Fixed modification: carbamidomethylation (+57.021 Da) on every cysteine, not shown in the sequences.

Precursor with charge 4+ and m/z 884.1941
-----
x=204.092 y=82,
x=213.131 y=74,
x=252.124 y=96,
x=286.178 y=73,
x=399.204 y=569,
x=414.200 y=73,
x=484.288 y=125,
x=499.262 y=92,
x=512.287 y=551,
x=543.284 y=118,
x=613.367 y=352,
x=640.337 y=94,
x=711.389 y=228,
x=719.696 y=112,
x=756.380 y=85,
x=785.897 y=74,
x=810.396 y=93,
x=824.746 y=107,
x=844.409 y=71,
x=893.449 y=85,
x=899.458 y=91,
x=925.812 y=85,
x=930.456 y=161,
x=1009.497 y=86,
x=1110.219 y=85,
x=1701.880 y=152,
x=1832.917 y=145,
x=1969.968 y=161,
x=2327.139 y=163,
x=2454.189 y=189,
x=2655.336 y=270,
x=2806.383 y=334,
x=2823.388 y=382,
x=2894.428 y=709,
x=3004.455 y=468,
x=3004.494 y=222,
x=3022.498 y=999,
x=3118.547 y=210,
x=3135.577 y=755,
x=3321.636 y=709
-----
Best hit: [Acetyl]-AVWIQAQQLQGDALHQMQSLYGQHFPIEVR
Posterior probability: 90%
Could also be: none found
Modifications: acetylation on the N-terminus
Error: -5.7 ppm
Matched intensity: 74%
Residues the ladder does not order: A1-V2, Q7-L9, Q10-L14, Q16-F25, P26-R30
Fragment ions:
-----
x=204.092 y=82 (n/a),
x=213.131 y=74 (n/a),
x=252.124 y=96 (n/a),
x=286.178 y=73 (n/a),
x=399.204 y=569 (b3),
x=414.200 y=73 (int LQGD),
x=484.288 y=125 (a4),
x=499.262 y=92 (n/a),
x=512.287 y=551 (b4),
x=543.284 y=118 (n/a),
x=613.367 y=352 (y5),
x=640.337 y=94 (b5),
x=711.389 y=228 (b6),
x=719.696 y=112 (n/a),
x=756.380 y=85 (n/a),
x=785.897 y=74 (n/a),
x=810.396 y=93 (n/a),
x=824.746 y=107 (n/a),
x=844.409 y=71 (y14-NH3 2+),
x=893.449 y=85 (n/a),
x=899.458 y=91 (n/a),
x=925.812 y=85 (n/a),
x=930.456 y=161 (n/a),
x=1009.497 y=86 (n/a),
x=1110.219 y=85 (n/a),
x=1701.880 y=152 (b15),
x=1832.917 y=145 (y15),
x=1969.968 y=161 (y16),
x=2327.139 y=163 (n/a),
x=2454.189 y=189 (y21),
x=2655.336 y=270 (n/a),
x=2806.383 y=334 (y24-NH3),
x=2823.388 y=382 (y24),
x=2894.428 y=709 (y25),
x=3004.455 y=468 (n/a),
x=3004.494 y=222 (y26-H2O),
x=3022.498 y=999 (y26),
x=3118.547 y=210 (y27-NH3),
x=3135.577 y=755 (y27),
x=3321.636 y=709 (y28)
-----

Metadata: Digestion was done with trypsin. Spectra from timsTOF Pro.